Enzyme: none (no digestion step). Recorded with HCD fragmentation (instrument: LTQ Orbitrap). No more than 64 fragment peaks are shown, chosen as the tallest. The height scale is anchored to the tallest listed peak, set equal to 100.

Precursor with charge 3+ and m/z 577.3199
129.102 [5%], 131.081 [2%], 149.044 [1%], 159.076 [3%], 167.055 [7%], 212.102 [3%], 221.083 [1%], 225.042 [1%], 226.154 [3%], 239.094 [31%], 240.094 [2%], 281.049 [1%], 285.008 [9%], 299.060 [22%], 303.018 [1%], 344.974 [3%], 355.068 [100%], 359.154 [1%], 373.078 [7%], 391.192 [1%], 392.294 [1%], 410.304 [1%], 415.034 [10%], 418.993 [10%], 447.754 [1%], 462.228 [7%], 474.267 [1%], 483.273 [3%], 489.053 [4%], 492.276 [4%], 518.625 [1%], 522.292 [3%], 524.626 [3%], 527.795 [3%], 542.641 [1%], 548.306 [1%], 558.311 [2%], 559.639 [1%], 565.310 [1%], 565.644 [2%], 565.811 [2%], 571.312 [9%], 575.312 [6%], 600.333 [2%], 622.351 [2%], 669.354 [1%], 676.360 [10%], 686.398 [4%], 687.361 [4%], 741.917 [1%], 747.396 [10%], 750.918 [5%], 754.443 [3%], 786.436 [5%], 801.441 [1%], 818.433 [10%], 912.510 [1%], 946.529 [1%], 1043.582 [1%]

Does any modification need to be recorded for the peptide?
No modifications to list.

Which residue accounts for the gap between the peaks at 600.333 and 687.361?
Delta = 87.028; match: serine (S) (residue mass 87.032).

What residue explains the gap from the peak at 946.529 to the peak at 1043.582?
Delta = 97.053; match: proline (P) (residue mass 97.053).

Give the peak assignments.
a2+ 131.081 | b2+ 159.076 | b3-H2O+ 212.102 | b4+ 359.154 | y3+ 391.192 | b9-H2O++ 447.754 | y4+ 462.228 | b10-H2O++ 483.273 | b10++ 492.276 | y10++ 522.292 | y15+++ 524.626 | b11++ 527.795 | y16+++ 558.311 | y11++ 565.811 | precursor-H2O+++ 571.312 | y5+ 575.312 | b6+ 600.333 | y12++ 622.351 | b7-H2O+ 669.354 | y6+ 676.360 | y13++ 686.398 | b7+ 687.361 | y14-H2O++ 741.917 | y7+ 747.396 | y14++ 750.918 | y15++ 786.436 | y8+ 818.433 | b9+ 912.510 | y9+ 946.529 | y10+ 1043.582

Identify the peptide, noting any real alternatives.
* GTAEKLSPKAATLAERS: 0.99